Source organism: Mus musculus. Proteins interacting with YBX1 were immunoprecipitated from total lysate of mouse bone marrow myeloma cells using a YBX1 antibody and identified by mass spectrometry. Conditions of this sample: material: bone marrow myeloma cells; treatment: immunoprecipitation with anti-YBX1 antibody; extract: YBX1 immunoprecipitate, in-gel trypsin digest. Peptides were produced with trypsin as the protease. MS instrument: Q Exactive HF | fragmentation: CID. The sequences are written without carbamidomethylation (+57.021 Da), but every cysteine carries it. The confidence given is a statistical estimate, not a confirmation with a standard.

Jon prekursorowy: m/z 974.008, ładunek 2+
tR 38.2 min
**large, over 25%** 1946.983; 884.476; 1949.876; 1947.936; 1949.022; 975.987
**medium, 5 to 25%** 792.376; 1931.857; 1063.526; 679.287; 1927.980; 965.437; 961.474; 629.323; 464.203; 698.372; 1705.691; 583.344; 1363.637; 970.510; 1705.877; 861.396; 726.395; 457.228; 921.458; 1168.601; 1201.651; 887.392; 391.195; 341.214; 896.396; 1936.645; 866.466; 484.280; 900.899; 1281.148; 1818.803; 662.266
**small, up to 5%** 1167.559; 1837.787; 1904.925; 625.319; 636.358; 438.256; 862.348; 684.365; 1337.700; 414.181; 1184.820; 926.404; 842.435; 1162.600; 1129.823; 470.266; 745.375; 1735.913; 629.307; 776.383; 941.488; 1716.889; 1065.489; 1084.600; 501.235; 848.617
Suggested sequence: LQVELDSVTGLLSQSDSK(fo)
Assignment confidence: low, 40%
Runners-up: LQVELDSVTGLLSQS(fo)DSK [very low, 20%]; LQVELDSVTGLLSQSDS(fo)K [very low, 20%]
Same sequence; the site is what is uncertain.
Protein match: Myosin-9 (Myh9, Q8VDD5)
Location: 1278-1295
Species: Mus musculus
Precursor neutral mass: 1946.001 Da
Peaks accounted for, taking the likeliest candidate: b8+ at 884.476 | y7+ at 792.376 | y10+ at 1063.526 | y6+ at 679.287 | y4+ at 464.203 | b6+ at 698.372 | b5+ at 583.344 | y16+ at 1705.877 | internal-VELD at 457.228 | b3+ at 341.214 | b8-H2O+ at 866.466 | y6-NH3+ at 662.266 | y12++ at 625.319 | y11+ at 1162.600 | b4+ at 470.266